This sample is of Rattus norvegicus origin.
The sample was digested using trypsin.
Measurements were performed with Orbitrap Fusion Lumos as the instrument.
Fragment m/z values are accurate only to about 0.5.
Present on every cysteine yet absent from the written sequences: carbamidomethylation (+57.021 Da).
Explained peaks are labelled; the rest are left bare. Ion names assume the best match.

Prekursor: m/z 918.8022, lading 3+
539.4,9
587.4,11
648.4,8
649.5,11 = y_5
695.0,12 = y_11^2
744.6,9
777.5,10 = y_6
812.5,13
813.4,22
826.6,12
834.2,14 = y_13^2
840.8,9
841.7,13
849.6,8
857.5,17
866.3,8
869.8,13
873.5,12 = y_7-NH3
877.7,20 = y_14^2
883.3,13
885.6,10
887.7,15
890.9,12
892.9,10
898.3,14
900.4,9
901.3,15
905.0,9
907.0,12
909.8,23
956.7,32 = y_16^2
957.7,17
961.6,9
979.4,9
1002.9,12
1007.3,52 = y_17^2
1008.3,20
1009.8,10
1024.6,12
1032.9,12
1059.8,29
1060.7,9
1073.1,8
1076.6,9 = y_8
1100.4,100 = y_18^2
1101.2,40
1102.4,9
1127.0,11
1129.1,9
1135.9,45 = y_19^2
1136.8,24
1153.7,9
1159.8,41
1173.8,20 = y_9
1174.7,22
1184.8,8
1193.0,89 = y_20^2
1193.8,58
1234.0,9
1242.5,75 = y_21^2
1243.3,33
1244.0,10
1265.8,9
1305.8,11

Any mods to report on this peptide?
None to report.

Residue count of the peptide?
It contains 24 residues.

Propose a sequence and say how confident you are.
TGIVNAWTASSYDSKPWIQVDFLR (99%)

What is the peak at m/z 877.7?
The ion y_14^2 gives the peak at m/z 877.7; it corresponds to the last 14 residues (SYDSKPWIQVDFLR), charge 2+.

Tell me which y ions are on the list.
y5, y6, y8, y9, y11, y13, y14, y16, y17, y18, y19, y20 and y21.

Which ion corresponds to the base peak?
The identity of the m/z 1100.4 peak is y_18^2: the last 18 residues (WTASSYDSKPWIQVDFLR), charge 2+.